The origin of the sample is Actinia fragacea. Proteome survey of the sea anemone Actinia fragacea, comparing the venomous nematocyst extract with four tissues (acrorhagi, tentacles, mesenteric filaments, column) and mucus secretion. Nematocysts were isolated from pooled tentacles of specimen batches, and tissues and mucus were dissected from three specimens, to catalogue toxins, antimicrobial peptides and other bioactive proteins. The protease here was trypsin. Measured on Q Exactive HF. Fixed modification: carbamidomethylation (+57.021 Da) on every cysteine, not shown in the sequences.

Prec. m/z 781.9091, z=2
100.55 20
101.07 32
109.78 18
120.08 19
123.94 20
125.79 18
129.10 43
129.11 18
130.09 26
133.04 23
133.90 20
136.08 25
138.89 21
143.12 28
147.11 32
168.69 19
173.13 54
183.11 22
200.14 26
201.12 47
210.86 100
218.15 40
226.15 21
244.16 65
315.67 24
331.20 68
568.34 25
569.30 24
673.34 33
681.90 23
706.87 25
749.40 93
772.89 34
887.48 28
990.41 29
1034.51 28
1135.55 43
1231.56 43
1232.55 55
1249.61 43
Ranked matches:
* ISLNTM(+15.99)TLNVESPK	99%
Modified residues: oxidation on M6 | Elemental formula: C66H115N17O24S | Calculated mass: 1561.8022 Da | Precursor error: +1.0 ppm | Explained intensity: 38% | Neutral mass: 1561.804 Da
Assignments: 129.10 (y(1)-H2O) | 130.09 (y(1)-NH3) | 147.11 (y(1)) | 173.13 (a(2)) | 183.11 (b(2)-H2O) | 201.12 (b(2)) | 226.15 (y(2)-H2O) | 244.16 (y(2)) | 331.20 (y(3)) | 887.48 (y(8)) | 1034.51 (y(9)) | 1135.55 (y(10)) | 1249.61 (y(11))